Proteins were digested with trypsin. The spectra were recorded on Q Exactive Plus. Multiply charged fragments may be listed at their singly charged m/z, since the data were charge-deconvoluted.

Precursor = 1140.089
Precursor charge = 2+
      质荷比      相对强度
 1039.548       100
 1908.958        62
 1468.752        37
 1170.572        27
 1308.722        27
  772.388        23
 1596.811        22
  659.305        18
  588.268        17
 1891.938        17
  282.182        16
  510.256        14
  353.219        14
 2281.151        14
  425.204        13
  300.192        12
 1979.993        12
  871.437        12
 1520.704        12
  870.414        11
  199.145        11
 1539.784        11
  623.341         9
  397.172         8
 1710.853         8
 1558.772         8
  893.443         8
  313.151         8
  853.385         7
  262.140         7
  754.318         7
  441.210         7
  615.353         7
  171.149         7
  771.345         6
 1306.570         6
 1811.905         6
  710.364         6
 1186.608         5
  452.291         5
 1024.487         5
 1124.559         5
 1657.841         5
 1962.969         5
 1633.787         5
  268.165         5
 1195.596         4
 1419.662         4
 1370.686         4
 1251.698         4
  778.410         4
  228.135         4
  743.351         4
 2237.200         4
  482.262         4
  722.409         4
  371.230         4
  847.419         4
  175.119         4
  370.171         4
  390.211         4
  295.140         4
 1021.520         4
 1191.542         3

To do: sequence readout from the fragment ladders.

Neutral precursor mass: 2278.163 Da, from m/z 1140.089 at charge 2+.

y series, reading in from the C-terminus, initial value water plus a proton (19.018):
y2 262.140: +243.122 = maybe D + K, or R + S; order not shown
y3 425.204: +163.064 = Y
y4 588.268: +163.064 = Y
y5 659.305: +71.037 = A
y6 772.388: +113.083 = L/I
y? 1039.548: +267.160 = a stretch of undetermined residues
y? 1251.698: +212.150 = maybe L/I + V; order not shown
y? 1308.722: +57.024 = G
y? 1468.752: +160.030 = C(+57.02)
y? 1539.784: +71.032 = A
y? 1596.811: +57.027 = G
y? 1710.853: +114.042 = N
y? 1811.905: +101.052 = T
y? 1908.958: +97.053 = P
y? 1979.993: +71.035 = A
Delta mass, final y ion to intact peptide (MH+): 299.18 = maybe L/I + W; order not shown

With a proton (1.007) as the starting point, the b ladder from the N-terminus reads:
b2 199.145: +198.138 = tentatively V + V
b3 300.192: +101.047 = T
b4 371.230: +71.038 = A

That gives [198.138 Da]TAPTNGAC[+57.0215]G[212.150 Da][267.160 Da]LAYY[243.122 Da]; these steps do not settle the rest. L stands for leucine or isoleucine, which have the same mass.

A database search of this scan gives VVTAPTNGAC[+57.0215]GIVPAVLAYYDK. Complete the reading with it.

Gap 198.138 -> VV (198.137)
Gap 212.150 -> IV (212.152)
Gap 267.160 -> PAV (267.158)
Gap 243.122 -> DK (243.122)
The peptide's calculated mass is 2278.167 Da.

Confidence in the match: very high, 99%
Ion assignments:
171.149 a2
199.145 b2
262.140 y2
268.165 internal VPA
282.182 b3-18
295.140 internal PTN-18
300.192 b3
313.151 internal PTN
353.219 b4-18
370.171 internal PTNG
371.230 b4
425.204 y3
441.210 internal PTNGA
452.291 internal PAVLA
588.268 y4
615.353 internal PAVLAY
659.305 y5
772.388 y6
847.419 y16-17^2
1039.548 y9
1251.698 y11
1308.722 y12
1468.752 y13
1539.784 y14
1596.811 y15
1710.853 y16
1811.905 y17
1891.938 y18-17
1908.958 y18
1962.969 y19-17
1979.993 y19